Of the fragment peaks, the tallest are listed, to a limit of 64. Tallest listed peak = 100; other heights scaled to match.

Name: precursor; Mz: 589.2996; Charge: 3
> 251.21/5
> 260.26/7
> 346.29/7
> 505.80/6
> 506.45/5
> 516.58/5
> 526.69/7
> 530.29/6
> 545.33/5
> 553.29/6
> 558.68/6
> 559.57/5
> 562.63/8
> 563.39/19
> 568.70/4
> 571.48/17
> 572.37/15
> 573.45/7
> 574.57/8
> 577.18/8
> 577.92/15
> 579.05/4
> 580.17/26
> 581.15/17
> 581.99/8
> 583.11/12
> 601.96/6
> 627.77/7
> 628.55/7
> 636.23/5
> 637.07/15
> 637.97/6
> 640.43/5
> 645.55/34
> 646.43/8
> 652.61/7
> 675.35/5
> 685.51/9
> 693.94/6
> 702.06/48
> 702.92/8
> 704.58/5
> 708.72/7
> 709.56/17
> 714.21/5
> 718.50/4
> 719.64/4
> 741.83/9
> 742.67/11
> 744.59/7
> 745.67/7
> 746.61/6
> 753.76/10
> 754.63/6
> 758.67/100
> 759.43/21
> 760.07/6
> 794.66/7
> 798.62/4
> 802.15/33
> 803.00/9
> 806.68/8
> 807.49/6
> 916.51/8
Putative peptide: YSLLQEVDDAKDEIK (very high, 99%)
Modifications: none
Calculated monoisotopic mass: 1764.8782 Da
Explained intensity: 35%
Bond coverage: 5 of 14
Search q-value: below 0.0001
Fragment annotation:
251.21 b(2)
260.26 y(2)
645.55 y(11)^2
685.51 y(6)-H2O
702.06 y(12)^2
753.76 b(13)^2
758.67 y(13)^2
802.15 y(14)^2

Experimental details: The biological source of the sample is Magallana gigas. Sample details: material: gill mitochondria; extract: phosphoprotein-enriched mitochondrial proteins. Cleavage enzyme: trypsin. Expect fragment mass errors of up to 0.5 m/z.